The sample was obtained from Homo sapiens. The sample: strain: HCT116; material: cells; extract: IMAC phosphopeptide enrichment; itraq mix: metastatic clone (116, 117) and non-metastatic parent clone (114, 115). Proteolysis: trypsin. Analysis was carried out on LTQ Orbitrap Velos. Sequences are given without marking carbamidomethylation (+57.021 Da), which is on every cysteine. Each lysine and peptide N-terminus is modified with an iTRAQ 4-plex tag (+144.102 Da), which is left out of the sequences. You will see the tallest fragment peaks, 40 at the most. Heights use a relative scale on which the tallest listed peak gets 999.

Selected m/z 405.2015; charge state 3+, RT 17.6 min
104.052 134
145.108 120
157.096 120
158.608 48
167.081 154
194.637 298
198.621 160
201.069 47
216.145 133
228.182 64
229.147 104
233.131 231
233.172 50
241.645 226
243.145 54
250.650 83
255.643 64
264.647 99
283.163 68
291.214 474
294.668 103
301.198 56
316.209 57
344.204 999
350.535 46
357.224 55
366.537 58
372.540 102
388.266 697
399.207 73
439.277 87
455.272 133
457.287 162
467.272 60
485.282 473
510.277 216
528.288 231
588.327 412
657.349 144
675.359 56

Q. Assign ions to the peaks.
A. y1 +K = 291.214, y2 +P = 388.266, y2^2+ = 194.637, b1 +A = 216.145, b2 +Q = 344.204, b4 +PS = 528.288, y3-H3PO4 = 457.287, y3-H3PO4^2+ = 229.147, y4-H3PO4 = 588.327, y4-H3PO4^2+ = 294.668, y5-H3PO4 = 675.359, b4-H2O = 510.277, a2 = 316.209, prec-H3PO4^3+ = 372.540, imm(M) = 104.052, cleaved tag = 145.108

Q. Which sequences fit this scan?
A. AQPSMS[Phospho]PK - almost certain, 99%

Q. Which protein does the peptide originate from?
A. Cytoplasmic 60S subunit biogenesis factor ZNF622 (ZNF622, Q969S3), residues 138 to 145.